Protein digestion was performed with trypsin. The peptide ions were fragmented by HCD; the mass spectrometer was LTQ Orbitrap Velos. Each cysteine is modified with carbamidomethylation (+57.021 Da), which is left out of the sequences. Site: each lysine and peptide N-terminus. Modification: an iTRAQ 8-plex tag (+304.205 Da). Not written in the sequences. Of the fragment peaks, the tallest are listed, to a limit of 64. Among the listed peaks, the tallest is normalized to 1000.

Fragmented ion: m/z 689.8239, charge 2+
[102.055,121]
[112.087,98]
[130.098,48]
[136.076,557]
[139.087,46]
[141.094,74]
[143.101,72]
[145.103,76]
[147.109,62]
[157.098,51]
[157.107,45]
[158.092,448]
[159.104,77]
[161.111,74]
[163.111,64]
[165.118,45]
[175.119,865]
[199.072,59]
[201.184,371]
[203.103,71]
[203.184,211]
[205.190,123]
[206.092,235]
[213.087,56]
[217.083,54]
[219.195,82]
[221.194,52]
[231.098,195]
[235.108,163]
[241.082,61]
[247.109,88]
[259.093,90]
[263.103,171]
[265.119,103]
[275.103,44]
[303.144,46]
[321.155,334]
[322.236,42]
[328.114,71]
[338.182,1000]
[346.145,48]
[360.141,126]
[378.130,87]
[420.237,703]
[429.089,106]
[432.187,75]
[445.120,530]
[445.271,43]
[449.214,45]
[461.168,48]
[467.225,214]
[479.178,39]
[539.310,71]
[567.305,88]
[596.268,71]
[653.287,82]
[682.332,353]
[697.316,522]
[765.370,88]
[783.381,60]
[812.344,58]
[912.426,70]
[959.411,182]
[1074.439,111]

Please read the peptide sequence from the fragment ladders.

Precursor record: m/z 689.8239 | charge 2+ | neutral mass 1377.633 Da.

From the C-terminus, the y series, with water plus one proton (19.018) as its origin:
y1 175.119: +156.101 = R
y2 338.182: +163.063 = Y
y3 467.225: +129.043 = E
y4 596.268: +129.043 = E
y5 697.316: +101.048 = T
y6 812.344: +115.028 = D
y7 959.411: +147.067 = F
Last y ion to whole peptide (MH+): 419.23 = D with the terminal +304.21

b fragments, read from the N-terminus, starting with one proton (1.007):
b1 420.237: +419.230 = D with the terminal +304.21
b2 567.305: +147.068 = F
b3 682.332: +115.027 = D
b4 783.381: +101.049 = T
b5 912.426: +129.045 = E
Delta (MH+ - H2O - last b): 448.20 = a stretch of undetermined residues

The match is the peptide DFDTEEYR. Its calculated mass is 1377.636 Da.

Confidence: 99%
Peak assignments: 102.055 [imm E], 112.087 [imm R-NH3], 136.076 [imm Y], 157.107 [y1-H2O], 158.092 [y1-NH3], 175.119 [y1], 199.072 [int(DT-H2O)], 203.103 [int(TE-CO)], 213.087 [int(TE-H2O)], 217.083 [int(DT)], 231.098 [int(TE)], 235.108 [int(FD-CO)], 241.082 [int(EE-H2O)], 259.093 [int(EE)], 263.103 [int(FD)], 321.155 [y2-NH3], 338.182 [y2], 360.141 [int(TEE)], 420.237 [b1], 449.214 [y3-H2O], 467.225 [y3], 539.310 [a2], 567.305 [b2], 596.268 [y4], 682.332 [b3], 697.316 [y5], 765.370 [b4-H2O], 783.381 [b4], 812.344 [y6], 912.426 [b5], 959.411 [y7]